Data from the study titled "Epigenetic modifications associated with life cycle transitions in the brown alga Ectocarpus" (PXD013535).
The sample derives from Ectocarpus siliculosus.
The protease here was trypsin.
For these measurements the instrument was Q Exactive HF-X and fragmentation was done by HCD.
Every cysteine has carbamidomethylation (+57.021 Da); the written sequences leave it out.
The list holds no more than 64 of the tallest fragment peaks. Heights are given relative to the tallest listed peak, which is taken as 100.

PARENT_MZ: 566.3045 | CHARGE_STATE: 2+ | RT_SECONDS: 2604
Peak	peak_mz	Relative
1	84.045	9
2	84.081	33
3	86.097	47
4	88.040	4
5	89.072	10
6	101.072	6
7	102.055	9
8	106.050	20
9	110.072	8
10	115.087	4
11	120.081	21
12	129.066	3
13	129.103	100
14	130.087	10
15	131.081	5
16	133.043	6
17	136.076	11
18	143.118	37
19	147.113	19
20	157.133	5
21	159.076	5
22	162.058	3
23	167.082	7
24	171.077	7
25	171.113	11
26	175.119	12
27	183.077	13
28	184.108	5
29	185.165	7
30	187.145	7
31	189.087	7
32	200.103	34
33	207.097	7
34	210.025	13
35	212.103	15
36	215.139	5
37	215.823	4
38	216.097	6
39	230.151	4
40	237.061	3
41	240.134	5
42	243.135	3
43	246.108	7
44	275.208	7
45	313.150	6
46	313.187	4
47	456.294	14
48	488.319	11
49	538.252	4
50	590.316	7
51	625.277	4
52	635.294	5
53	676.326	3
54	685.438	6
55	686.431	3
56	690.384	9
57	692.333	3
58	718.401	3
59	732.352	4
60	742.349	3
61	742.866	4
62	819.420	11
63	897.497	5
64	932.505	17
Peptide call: AQLESDTRVL
Estimated confidence: toss-up, 60%
Also possible: anything else (toss-up, 40%)
Marked peaks: 488.319 -> y4, 690.384 -> y6 +SD, 819.420 -> y7 +E, 932.505 -> y8 +L, 200.103 -> b2 +AQ, 313.187 -> b3 +L, 183.077 -> b2-NH3, 84.045 -> immonium E-H2O, 86.097 -> immonium L/I, 88.040 -> immonium D, 101.072 -> immonium Q, 102.055 -> immonium E